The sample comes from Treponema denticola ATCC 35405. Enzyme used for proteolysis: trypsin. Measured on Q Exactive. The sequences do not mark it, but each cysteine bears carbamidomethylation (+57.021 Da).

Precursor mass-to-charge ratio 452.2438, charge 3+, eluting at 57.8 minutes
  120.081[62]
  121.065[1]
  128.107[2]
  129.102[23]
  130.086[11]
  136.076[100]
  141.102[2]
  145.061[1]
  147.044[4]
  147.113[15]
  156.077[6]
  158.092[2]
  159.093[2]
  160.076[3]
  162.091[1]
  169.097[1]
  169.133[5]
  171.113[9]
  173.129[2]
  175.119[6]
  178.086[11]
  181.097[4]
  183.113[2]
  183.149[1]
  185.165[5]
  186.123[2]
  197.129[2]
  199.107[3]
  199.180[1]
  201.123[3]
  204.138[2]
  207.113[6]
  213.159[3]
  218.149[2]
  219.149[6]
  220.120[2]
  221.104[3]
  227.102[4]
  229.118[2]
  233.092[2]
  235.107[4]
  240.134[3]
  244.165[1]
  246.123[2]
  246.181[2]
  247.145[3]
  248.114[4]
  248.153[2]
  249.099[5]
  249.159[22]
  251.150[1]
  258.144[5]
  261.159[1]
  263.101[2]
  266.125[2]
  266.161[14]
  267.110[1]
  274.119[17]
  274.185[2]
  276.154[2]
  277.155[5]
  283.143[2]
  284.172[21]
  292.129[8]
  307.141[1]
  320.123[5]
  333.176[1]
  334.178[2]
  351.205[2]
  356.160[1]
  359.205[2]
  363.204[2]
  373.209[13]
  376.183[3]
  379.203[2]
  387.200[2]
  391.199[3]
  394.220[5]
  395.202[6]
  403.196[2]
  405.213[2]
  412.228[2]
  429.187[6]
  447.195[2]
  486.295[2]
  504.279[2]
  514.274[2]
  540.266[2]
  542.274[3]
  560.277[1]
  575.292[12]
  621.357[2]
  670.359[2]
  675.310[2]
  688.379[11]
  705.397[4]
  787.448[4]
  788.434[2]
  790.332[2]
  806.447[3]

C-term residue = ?
K = lysine.

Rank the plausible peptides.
{"YLGSFVIYQHK": "very high"}

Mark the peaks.
F immonium 120.081, y(1)-H2O+ 129.102, y(1)-NH3+ 130.086, Y immonium 136.076, int GS 145.061, y(1)+ 147.113, int LG 171.113, int VI-CO 185.165, int SF-CO 207.113, int VI 213.159, int FV-CO 219.149, int SF 235.107, int LGS-H2O 240.134, int FV 247.145, a(2)+ 249.159, int LGS 258.144, int QH 266.125, y(2)-H2O+ 266.161, b(2)+ 277.155, y(2)+ 284.172, int YQ 292.129, b(3)+ 334.178, int GSFV 391.199, y(6)++ 394.220, y(3)-NH3+ 395.202, b(4)-H2O+ 403.196, int IYQ 405.213, y(3)+ 412.228, int YQH 429.187, int VIYQ 504.279, int IYQH 542.274, y(4)+ 575.292, y(5)+ 688.379, y(6)+ 787.448

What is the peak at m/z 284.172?
The peak at m/z 284.172 belongs to y(2)+, i.e. the last 2 residues (HK), charge 1+.

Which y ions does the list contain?
y1, y2, y3, y4, y5 and y6.

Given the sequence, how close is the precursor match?
Using the theoretical m/z of 452.2433, one obtains an error of +1.1 ppm.